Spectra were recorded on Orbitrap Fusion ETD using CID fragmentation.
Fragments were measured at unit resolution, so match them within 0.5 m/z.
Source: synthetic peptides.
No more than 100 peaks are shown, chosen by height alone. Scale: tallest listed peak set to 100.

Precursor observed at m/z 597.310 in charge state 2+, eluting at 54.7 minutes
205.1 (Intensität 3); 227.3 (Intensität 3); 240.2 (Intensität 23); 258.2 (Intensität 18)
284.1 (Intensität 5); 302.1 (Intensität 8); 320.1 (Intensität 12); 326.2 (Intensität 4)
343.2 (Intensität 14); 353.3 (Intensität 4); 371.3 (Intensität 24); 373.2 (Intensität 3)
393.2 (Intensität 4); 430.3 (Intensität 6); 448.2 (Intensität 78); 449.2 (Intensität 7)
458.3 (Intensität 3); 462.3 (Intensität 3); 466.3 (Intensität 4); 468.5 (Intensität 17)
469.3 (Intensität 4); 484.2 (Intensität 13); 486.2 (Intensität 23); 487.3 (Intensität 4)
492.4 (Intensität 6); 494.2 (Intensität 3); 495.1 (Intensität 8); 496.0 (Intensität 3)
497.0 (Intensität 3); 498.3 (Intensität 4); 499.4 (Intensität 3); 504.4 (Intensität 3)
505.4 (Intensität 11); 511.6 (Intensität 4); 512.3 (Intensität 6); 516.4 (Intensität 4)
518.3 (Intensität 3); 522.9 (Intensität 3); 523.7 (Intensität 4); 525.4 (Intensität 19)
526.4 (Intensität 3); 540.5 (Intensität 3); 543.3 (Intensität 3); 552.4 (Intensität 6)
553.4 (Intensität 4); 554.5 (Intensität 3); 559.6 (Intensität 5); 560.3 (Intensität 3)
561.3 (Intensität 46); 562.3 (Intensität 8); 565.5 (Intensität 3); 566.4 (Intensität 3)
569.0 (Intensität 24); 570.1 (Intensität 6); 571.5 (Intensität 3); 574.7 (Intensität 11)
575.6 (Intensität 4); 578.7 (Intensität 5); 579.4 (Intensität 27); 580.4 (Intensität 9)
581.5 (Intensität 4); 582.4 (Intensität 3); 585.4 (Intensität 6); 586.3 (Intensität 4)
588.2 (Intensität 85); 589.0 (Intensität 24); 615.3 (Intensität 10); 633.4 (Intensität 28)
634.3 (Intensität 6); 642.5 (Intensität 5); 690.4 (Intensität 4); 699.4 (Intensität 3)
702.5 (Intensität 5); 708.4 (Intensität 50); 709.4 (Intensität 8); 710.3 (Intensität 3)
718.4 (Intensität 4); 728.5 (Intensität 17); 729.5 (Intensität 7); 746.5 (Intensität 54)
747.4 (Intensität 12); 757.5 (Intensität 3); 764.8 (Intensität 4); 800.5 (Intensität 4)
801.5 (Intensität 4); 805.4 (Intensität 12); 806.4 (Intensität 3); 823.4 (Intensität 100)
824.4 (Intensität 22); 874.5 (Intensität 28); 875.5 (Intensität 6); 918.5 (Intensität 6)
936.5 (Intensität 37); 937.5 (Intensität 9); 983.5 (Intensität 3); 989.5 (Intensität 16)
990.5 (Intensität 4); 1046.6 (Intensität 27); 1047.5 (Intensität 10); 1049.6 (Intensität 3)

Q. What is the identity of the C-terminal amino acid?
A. Glutamate, i.e. E.

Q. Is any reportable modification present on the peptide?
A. Nope.

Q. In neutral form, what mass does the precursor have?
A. The expression (m/z − 1.00728) × 2 evaluates to 1192.605 Da.

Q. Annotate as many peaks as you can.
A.
- 205.1: y2+ +GE
- 320.1: y3+ +D
- 448.2: y4+ +K
- 561.3: y5+ +L
- 708.4: y6+ +F
- 823.4: y7+ +D
- 936.5: y8+ +L
- 1049.6: y9+ +L
- 525.4: y9++
- 569.0: y10++ +S
- 258.2: b3+ +GSL
- 371.3: b4+ +L
- 486.2: b5+ +D
- 633.4: b6+ +F
- 746.5: b7+ +L
- 874.5: b8+ +K
- 989.5: b9+ +D
- 1046.6: b10+ +G
- 302.1: y3-H2O+
- 543.3: y5-H2O+
- 690.4: y6-H2O+
- 805.4: y7-H2O+
- 918.5: y8-H2O+
- 240.2: b3-H2O+
- 353.3: b4-H2O+
- 615.3: b6-H2O+
- 728.5: b7-H2O+
- 343.2: a4+
- 588.2: p-H2O++
- 449.2: y4+ isotope
- 487.3: b5+ isotope
- 562.3: y5+ isotope
- 634.3: b6+ isotope
- 709.4: y6+ isotope
- 729.5: b7-H2O+ isotope
- 747.4: b7+ isotope
- 824.4: y7+ isotope
- 875.5: b8+ isotope
- 937.5: y8+ isotope
- 990.5: b9+ isotope
- 1047.5: b10+ isotope

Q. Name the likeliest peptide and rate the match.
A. GSLLDFLKDGE
Confidence in the match: almost certain, 99%

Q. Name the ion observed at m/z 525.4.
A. m/z 525.4 = y9++; the last 9 residues (LLDFLKDGE), charge 2+.

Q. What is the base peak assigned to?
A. The peak at m/z 823.4 is y7+: the last 7 residues (DFLKDGE), charge 1+.

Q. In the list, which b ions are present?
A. b3, b4, b5, b6, b7, b8, b9 and b10.